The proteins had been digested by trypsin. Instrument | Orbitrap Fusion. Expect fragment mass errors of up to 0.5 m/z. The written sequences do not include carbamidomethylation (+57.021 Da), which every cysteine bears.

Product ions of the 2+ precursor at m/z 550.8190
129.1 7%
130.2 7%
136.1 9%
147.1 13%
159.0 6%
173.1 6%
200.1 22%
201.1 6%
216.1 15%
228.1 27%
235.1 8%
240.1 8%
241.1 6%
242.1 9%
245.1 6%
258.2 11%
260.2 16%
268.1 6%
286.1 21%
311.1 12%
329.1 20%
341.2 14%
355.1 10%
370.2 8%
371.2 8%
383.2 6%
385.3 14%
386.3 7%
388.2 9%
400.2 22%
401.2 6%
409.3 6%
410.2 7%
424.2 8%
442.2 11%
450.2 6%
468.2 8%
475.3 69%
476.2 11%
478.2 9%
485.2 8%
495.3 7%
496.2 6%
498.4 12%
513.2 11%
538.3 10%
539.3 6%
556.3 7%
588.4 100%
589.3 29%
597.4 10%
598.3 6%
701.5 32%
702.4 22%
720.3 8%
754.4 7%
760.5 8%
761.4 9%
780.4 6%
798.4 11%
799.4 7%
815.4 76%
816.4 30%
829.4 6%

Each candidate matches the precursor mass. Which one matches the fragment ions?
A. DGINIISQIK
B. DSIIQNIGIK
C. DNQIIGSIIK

A: DGINIISQIK. Matched ions (b and y): 11 for A, 3 for B and 2 for C.

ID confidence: confident
Assignments: y1-H2O 129.1; y1 147.1; b2 173.1; a3 258.2; y2 260.2; b3-H2O 268.1; b3 286.1; y3-H2O 370.2; b4-NH3 383.2; y3 388.2; b4 400.2; b4 M+1 401.2; y4 475.3; y4 M+1 476.2; b5-H2O 495.3; b5 513.2; y5 588.4; y5 M+1 589.3; y6 701.5; y7-NH3 798.4; y7-NH3 M+1 799.4; y7 815.4; y7 M+1 816.4